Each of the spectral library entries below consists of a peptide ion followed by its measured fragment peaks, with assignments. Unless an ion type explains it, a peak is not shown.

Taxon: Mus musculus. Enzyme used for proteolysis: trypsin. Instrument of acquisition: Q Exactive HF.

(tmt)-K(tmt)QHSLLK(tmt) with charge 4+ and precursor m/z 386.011
376.276|1000 <y1+>
358.247|976 <b2++>
110.072|959 <imm(H)>
489.361|824 <y2+>
230.171|624 <cleaved tag>
426.777|541 <b3++>
173.129|242 <int SL-CO>
470.293|234 <b4++>
294.218|214 <b1++>
461.288|181 <b4-H2O++>
313.864|164 <b4+++>
602.445|124 <y3+>
587.429|90 <b1+>
284.854|86 <b3+++>
715.488|59 <b2+>
689.478|45 <y4+>
201.124|40 <int SL>
101.072|35 <imm(Q)>
Chance of being right: 99%

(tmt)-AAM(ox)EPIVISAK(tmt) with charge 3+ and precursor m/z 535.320
648.323|1000 <b4+>
376.276|385 <y1+>
584.325|350 <b4-CH4SO+>
647.430|349 <y4+>
230.170|346 <cleaved tag>
183.149|317 <int PI-CO>
447.313|313 <y2+>
519.281|265 <b3+>
372.245|251 <b2+>
858.461|226 <b6+>
620.328|144 <a4+>
746.498|134 <y5+>
830.465|125 <a6+>
455.282|123 <b3-CH4SO+>
794.463|119 <b6-CH4SO+>
681.377|112 <b5-CH4SO+>
185.165|99 <int IV-CO>
301.207|90 <b1+>
745.377|85 <b5+>
102.056|73 <imm(E)>
957.529|55 <b7+>
211.144|52 <int PI>
227.103|43 <int EP>
893.527|33 <b7-CH4SO+>
516.334|30 <y3-H2O+>
201.124|30 <int IS>
273.213|27 <a1+>
344.250|26 <a2+>
209.093|26 <int EP-H2O>
929.535|25 <a7+>
213.160|25 <int IV>
Chance of being right: 90%